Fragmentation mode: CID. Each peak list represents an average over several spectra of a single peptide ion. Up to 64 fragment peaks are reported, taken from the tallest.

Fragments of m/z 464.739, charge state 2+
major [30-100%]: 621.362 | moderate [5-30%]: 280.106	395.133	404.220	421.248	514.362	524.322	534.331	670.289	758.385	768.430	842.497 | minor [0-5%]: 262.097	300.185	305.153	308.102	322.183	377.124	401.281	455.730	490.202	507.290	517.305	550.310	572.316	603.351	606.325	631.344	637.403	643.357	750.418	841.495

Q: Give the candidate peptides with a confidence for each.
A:
* C(+57.02)FSIVFR [99%]

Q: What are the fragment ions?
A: a2+ 280.11, internal SIV 300.19, y2-NH3+ 305.15, b2+ 308.10, y2+ 322.18, b3-H2O+ 377.12, b3+ 395.13, y3-NH3+ 404.22, y3+ 421.25, precursor-H2O++ 455.73, b4-H2O+ 490.20, y4-NH3+ 517.31, y4+ 534.33, y5-H2O+ 603.35, y5+ 621.36, y6-H2O+ 750.42, y6+ 768.43

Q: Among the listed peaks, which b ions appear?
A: b2 and b3.

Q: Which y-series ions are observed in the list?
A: y2, y3, y4, y5 and y6.